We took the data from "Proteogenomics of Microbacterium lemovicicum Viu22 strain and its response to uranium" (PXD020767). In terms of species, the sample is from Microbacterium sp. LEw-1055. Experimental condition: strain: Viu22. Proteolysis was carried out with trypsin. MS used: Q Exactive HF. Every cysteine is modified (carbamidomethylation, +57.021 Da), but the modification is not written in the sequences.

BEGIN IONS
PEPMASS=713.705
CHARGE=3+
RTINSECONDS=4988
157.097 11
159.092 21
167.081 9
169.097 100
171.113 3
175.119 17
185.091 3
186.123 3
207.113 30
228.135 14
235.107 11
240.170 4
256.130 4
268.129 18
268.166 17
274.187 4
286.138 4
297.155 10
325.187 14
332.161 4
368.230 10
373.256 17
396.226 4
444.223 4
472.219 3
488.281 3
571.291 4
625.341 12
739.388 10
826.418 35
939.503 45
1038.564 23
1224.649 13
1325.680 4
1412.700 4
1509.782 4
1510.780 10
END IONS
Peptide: AYPAVGAPSTWVLSNHDVVR (0.99)
Mods: none | Chemical formula: C97H147N27O28 | Share of listed intensity explained: 90% | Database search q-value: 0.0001 | Measured neutral mass: 2138.093 Da
Interpreted peaks: 175.119 y1; 274.187 y2; 373.256 y3; 488.281 y4; 625.341 y5; 739.388 y6; 826.418 y7; 939.503 y8; 1038.564 y9; 1224.649 y10; 1509.782 y13; 235.107 b2; 332.161 b3; 207.113 a2; 157.097 internal VG; 167.081 internal PS-H2O; 169.097 internal PA; 171.113 internal AV; 185.091 internal PS; 228.135 internal AVG; 256.130 internal APS; 268.129 internal PST-H2O; 268.166 internal PAV; 286.138 internal PST; 325.187 internal PAVG; 396.226 internal PAVGA; 472.219 internal PSTW; 571.291 internal PSTWV; 159.092 immonium W